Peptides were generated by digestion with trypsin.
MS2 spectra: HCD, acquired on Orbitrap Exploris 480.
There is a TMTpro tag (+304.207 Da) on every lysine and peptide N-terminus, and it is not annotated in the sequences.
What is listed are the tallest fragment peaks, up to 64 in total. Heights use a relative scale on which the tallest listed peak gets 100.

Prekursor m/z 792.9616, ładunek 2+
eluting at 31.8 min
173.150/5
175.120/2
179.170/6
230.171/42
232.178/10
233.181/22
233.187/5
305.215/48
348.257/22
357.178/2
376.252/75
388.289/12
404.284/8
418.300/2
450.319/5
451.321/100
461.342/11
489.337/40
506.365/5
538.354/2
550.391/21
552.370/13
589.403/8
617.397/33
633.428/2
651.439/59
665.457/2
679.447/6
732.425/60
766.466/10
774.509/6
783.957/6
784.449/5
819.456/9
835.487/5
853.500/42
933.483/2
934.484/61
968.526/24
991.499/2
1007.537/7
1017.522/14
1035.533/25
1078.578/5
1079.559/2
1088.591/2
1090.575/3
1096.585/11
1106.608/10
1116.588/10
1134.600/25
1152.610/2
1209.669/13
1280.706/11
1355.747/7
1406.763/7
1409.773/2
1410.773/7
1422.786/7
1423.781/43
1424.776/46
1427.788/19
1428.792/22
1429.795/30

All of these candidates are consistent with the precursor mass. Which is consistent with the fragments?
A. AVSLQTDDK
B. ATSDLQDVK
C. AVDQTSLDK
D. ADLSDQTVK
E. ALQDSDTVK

Answer: E (ALQDSDTVK). Count the b and y ions that match: 4 for A, 6 for B, 6 for C, 8 for D and 16 for E.

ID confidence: 99%
Matched peaks:
whole tag 305.215
a1 348.257
internal-LQD 357.178
b1 376.252
y1 451.321
a2 461.342
b2 489.337
y2 550.391
a3 589.403
b3 617.397
y3-H2O 633.428
y3 651.439
b4 732.425
y4 766.466
parent-H2O++ 783.957
parent-NH3++ 784.449
b5 819.456
y5-H2O 835.487
y5 853.500
b6 934.484
y6 968.526
a7 1007.537
b7-H2O 1017.522
b7 1035.533
y7-H2O 1078.578
y7-NH3 1079.559
y7 1096.585
a8 1106.608
b8-H2O 1116.588
b8 1134.600
y8 1209.669